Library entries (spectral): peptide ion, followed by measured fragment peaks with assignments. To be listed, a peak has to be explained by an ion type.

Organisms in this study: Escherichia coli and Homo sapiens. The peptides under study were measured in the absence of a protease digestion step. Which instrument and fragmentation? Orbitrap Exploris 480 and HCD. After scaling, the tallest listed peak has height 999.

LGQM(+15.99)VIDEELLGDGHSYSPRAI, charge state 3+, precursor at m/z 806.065
BEGIN PEAKS
110.071 / 218 = immonium H
136.076 / 999 = immonium Y
171.113 / 48 = b2
186.088 / 60 = GQ internal
201.124 / 113 = ID-CO internal
229.119 / 161 = ID internal
299.172 / 137 = b3
333.123 / 57 = GQM(+15.99) internal
374.120 / 59 = DEE internal
446.207 / 104 = b4
456.294 / 90 = y4
487.204 / 81 = IDEE internal
517.280 / 61 = a5
543.328 / 90 = y5
545.275 / 59 = b5
580.277 / 70 = y11²⁺
636.822 / 64 = y12²⁺
693.370 / 74 = y13²⁺
706.391 / 82 = y6
784.732 / 51 = precursor-CH4SO³⁺
793.422 / 180 = y7
822.407 / 82 = y15²⁺
879.928 / 173 = y16²⁺
930.480 / 51 = y8
936.463 / 191 = y17²⁺
985.995 / 80 = y18²⁺
987.502 / 107 = y9
1159.552 / 172 = y11
1272.638 / 75 = y12
END PEAKS
Certainty: confident, 99%